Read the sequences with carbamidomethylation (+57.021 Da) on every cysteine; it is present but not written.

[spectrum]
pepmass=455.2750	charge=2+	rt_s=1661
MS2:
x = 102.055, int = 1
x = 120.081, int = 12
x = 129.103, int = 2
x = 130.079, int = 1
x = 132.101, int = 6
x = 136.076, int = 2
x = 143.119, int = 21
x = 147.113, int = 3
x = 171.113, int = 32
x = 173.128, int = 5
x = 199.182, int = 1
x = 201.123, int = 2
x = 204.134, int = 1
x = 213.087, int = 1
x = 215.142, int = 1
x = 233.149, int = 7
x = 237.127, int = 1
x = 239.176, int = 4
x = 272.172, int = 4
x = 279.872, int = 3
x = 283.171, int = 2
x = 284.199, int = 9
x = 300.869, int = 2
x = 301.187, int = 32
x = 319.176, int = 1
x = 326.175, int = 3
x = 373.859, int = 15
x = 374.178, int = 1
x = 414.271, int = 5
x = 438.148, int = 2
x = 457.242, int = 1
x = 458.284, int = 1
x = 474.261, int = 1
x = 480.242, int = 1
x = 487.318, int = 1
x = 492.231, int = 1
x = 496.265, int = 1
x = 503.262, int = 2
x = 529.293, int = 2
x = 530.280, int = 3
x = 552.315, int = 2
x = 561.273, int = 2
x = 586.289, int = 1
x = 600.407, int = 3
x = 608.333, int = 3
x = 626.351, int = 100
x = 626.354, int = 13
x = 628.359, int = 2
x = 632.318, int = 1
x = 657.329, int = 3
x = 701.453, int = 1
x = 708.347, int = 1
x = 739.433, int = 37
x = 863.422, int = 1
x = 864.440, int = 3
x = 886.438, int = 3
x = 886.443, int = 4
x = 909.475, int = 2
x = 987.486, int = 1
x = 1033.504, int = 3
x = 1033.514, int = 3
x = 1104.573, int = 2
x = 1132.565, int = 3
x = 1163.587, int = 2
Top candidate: AVIPDIPGK [0.99]
PTMs: none | Theoretical neutral mass: 908.5331 Da | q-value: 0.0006 | Neutral mass: 908.535 Da | Order not shown by the fragments: A1-V2
Ion assignments: 129.103 = y1-H2O | 143.119 = a2 | 147.113 = y1 | 171.113 = b2 | 204.134 = y2 | 213.087 = int PD | 284.199 = b3 | 301.187 = y3 | 414.271 = y4 | 480.242 = int PDIPG | 529.293 = y5 | 626.351 = y6 | 739.433 = y7

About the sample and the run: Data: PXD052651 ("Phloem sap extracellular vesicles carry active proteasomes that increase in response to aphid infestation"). The sample derives from Cucumis melo var. momordica. Sample conditions: material: phloem sap extracellular vesicles. Digestion was done with trypsin. What were the spectra measured on? TripleTOF 5600.